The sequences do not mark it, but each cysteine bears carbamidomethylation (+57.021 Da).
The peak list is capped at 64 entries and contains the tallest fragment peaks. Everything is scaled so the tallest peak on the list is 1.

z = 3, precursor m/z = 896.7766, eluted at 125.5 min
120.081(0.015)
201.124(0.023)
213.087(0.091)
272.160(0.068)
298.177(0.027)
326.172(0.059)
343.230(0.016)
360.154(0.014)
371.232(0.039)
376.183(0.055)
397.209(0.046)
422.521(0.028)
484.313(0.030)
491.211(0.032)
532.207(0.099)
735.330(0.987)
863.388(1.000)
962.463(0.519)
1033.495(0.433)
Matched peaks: 376.183: y4, 491.211: y5 +D, 735.330: y7 +PF, 863.388: y9 +GA, 962.463: y10 +V, 1033.495: y11 +A, 201.124: b2 +SL, 272.160: b3 +A, 371.232: b4 +V, 484.313: b5 +L, 213.087: PD internal, 326.172: PDI internal, 360.154: FPD internal, 397.209: PDIA internal, 532.207: PFDGD internal, 120.081: imm. F
Best candidate: SLAVLGDLNQDGFPDIAVGAPFDGDGK (fairly confident)
Formula: C119H182N30O41 | Monoisotopic mass: 2687.3079 Da | Error: +0.0 ppm | Intensity explained: 98% | Protein: Integrin alpha-7 (ITGA7, Q13683) | Location: 428-454 | Neutral mass: 2687.308 Da | Specificity: one end was not made by the enzyme | Order taken from the database: S1-L2, G6-I16, G19-A20, P21-F22, G24-K27

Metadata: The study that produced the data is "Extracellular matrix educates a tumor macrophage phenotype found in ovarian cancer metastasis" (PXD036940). The sample is from Homo sapiens. Recorded for this sample: clinical group: ovarian cancer metastasis; extract: ECM enrichment, urea solubilization, trypsin digest. Enzyme used for proteolysis: trypsin. The data come from Q Exactive.